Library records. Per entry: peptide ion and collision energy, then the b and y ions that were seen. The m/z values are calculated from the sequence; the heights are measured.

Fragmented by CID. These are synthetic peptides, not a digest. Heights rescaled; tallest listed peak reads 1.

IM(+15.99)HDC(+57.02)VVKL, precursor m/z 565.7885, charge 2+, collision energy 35
(257.11,0.01) b4^2
(260.20,0.25) y2
(261.13,0.11) b2
(337.13,0.01) b5^2
(359.27,0.07) y3
(386.66,0.01) b6^2
(398.19,0.04) b3
(435.73,0.22) y7^2
(436.19,0.07) b7^2
(458.33,0.02) y4
(500.24,0.11) b8^2
(509.25,0.38) y8^2
(513.21,0.10) b4
(618.36,0.12) y5
(673.24,0.03) b5
(733.39,0.09) y6
(772.31,0.18) b6
(870.45,0.53) y7
(871.38,1.00) b7
(999.48,0.01) b8
(1017.49,0.01) y8

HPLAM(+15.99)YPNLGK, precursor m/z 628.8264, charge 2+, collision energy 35
(204.13,0.02) y2
(235.12,0.22) b2
(317.22,0.01) y3
(346.19,0.01) y6^2
(348.20,0.01) b3
(365.17,0.01) b6^2
(419.24,0.01) b4
(431.26,0.01) y4
(455.23,0.01) y8^2
(470.72,0.01) b8^2
(511.77,0.02) y9^2
(527.26,0.02) b9^2
(528.31,0.12) y5
(555.77,0.01) b10^2
(560.30,1.00) y10^2
(566.28,0.02) b5
(691.38,0.03) y6
(729.34,0.03) b6
(826.39,0.01) b7
(838.41,0.03) y7
(909.45,0.14) y8
(940.43,0.02) b8
(1022.53,0.45) y9
(1053.52,0.05) b9
(1110.54,0.04) b10
(1119.59,0.10) y10

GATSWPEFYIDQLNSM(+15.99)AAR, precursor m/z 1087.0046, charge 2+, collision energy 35
(317.15,0.01) b4
(317.19,0.01) y3
(464.23,0.02) y4
(503.22,0.04) b5
(511.24,0.01) y9^2
(551.26,0.04) y5
(567.78,0.01) y10^2
(600.28,0.01) b6
(649.31,0.01) y11^2
(665.30,0.11) y6
(729.32,0.01) b7
(778.39,0.06) y7
(835.90,0.29) y14^2
(876.39,0.04) b8
(906.45,0.13) y8
(928.94,0.19) y15^2
(972.45,0.05) y16^2
(1021.47,0.36) y9
(1022.98,0.07) y17^2
(1039.45,0.04) b9
(1058.49,0.01) y18^2
(1134.56,0.25) y10
(1152.54,0.05) b10
(1267.56,0.05) b11
(1297.62,0.27) y11
(1395.62,0.03) b12
(1444.69,0.12) y12
(1508.71,0.06) b13
(1573.73,0.03) y13
(1622.75,0.03) b14
(1670.78,1.00) y14
(1709.78,0.01) b15
(1856.82,0.04) b16
(1856.86,0.04) y15
(1927.85,0.01) b17
(1943.90,0.01) y16
(1998.89,0.03) b18

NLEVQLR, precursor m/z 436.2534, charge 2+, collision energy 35
(175.12,0.03) y1
(228.13,0.38) b2
(258.17,0.01) y4^2
(288.20,0.05) y2
(322.69,0.01) y5^2
(357.18,0.18) b3
(379.23,0.07) y6^2
(416.26,0.16) y3
(456.25,0.08) b4
(515.33,0.41) y4
(584.30,0.02) b5
(644.37,1.00) y5
(697.39,0.03) b6
(757.46,0.01) y6

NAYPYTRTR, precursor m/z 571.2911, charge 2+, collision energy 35
(175.12,0.07) y1
(186.09,0.12) b2
(267.16,0.01) y4^2
(276.17,0.07) y2
(349.15,0.58) b3
(397.22,0.95) y6^2
(432.27,0.03) y3
(433.71,0.01) b7^2
(446.20,0.03) b4
(478.75,0.78) y7^2
(514.27,0.23) y8^2
(533.32,0.08) y4
(609.27,0.01) b5
(696.38,0.08) y5
(710.31,0.01) b6
(793.43,1.00) y6
(866.42,0.06) b7
(956.49,0.07) y7
(967.46,0.11) b8
(1027.53,0.01) y8

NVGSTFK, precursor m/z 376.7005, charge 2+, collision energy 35
(147.11,0.25) y1
(214.12,0.25) b2
(270.14,0.03) y5^2
(271.14,0.04) b3
(294.18,0.09) y2
(319.68,0.06) y6^2
(358.17,1.00) b4
(395.23,0.08) y3
(459.22,0.03) b5
(482.26,0.05) y4
(539.28,0.71) y5
(606.29,0.05) b6
(638.35,0.12) y6

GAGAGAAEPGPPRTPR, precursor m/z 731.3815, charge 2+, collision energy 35
(257.12,0.03) b4
(272.17,0.06) y2
(314.15,0.02) b5
(373.22,0.06) y3
(385.18,0.05) b6
(439.25,1.00) y8^2
(456.22,0.03) b7
(529.32,0.03) y4
(539.29,0.06) y10^2
(545.28,0.04) b13^2
(585.26,0.23) b8
(595.80,0.04) b14^2
(603.32,0.19) y12^2
(626.37,0.06) y5
(638.84,0.10) y13^2
(644.33,0.07) b15^2
(667.35,0.26) y14^2
(682.32,0.11) b9
(702.87,0.13) y15^2
(723.43,0.39) y6
(739.34,0.01) b10
(780.45,0.02) y7
(836.39,0.04) b11
(877.50,0.53) y8
(933.44,0.01) b12
(1006.54,0.05) y9
(1077.58,0.03) y10
(1089.54,0.06) b13
(1148.62,0.02) y11
(1190.59,0.04) b14
(1205.64,0.02) y12
(1276.68,0.01) y13
(1287.64,0.07) b15
(1333.70,0.03) y14

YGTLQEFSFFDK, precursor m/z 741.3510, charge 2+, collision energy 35
(221.09,0.03) b2
(262.14,0.07) y2
(322.14,0.18) b3
(395.69,0.01) y6^2
(409.21,0.19) y3
(435.22,0.07) b4
(460.21,0.01) y7^2
(524.24,0.06) y8^2
(556.28,0.25) y4
(563.28,0.13) b5
(580.78,0.04) y9^2
(631.31,0.11) y10^2
(643.31,0.48) y5
(659.82,0.02) y11^2
(692.33,0.10) b6
(790.38,0.61) y6
(839.39,0.10) b7
(919.42,1.00) y7
(926.43,0.06) b8
(1047.48,0.96) y8
(1073.49,0.06) b9
(1160.56,0.30) y9
(1220.56,0.04) b10
(1261.61,0.09) y10
(1318.63,0.10) y11
(1335.59,0.10) b11